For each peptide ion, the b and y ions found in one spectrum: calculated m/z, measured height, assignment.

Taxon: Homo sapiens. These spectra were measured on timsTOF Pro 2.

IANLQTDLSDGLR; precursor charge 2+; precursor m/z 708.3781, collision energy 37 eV
(876.44 : 100) y8;
(299.17 : 67) b3;
(1004.50 : 63) y9;
(775.39 : 49) y7;
(660.37 : 35) y6;
(547.28 : 35) y5;
(412.26 : 24) b4;
(345.22 : 18) y3;
(1117.58 : 16) y10;
(460.25 : 15) y4;
(1231.63 : 12) y11;
(540.31 : 10) b5;
(1302.66 : 9) y12;
(288.20 : 8) y2;
(641.36 : 7) b6;
(756.39 : 6) b7;
(869.47 : 3) b8;
(956.50 : 3) b9;
(1128.55 : 1) b11;
(1071.53 : 1) b10;
(1241.64 : 1) b12

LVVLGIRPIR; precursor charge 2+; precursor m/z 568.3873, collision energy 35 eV
(541.36 : 100) y4;
(923.61 : 85) y8;
(312.23 : 82) b3;
(961.66 : 80) b9;
(385.26 : 78) y3;
(751.52 : 69) b7;
(288.20 : 65) y2;
(654.44 : 65) y5;
(824.55 : 57) y7;
(482.33 : 53) b5;
(711.46 : 38) y6;
(595.42 : 32) b6;
(1022.68 : 21) y9

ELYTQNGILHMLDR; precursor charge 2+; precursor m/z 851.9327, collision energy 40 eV
(671.33 : 100) y5;
(954.52 : 94) y8;
(534.27 : 82) y4;
(403.23 : 62) y3;
(1297.67 : 54) y11;
(1032.54 : 51) b9;
(507.24 : 47) b4;
(1068.56 : 46) y9;
(1169.59 : 45) b10;
(784.41 : 44) y6;
(406.20 : 43) b3;
(1460.73 : 27) y12;
(749.35 : 21) b6;
(897.50 : 12) y7

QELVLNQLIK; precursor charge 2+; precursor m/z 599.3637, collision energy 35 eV
(827.53 : 100) y7;
(373.28 : 72) y3;
(501.34 : 66) y4;
(615.38 : 58) y5;
(371.19 : 51) b3;
(728.47 : 49) y6;
(940.62 : 42) y8;
(825.45 : 29) b7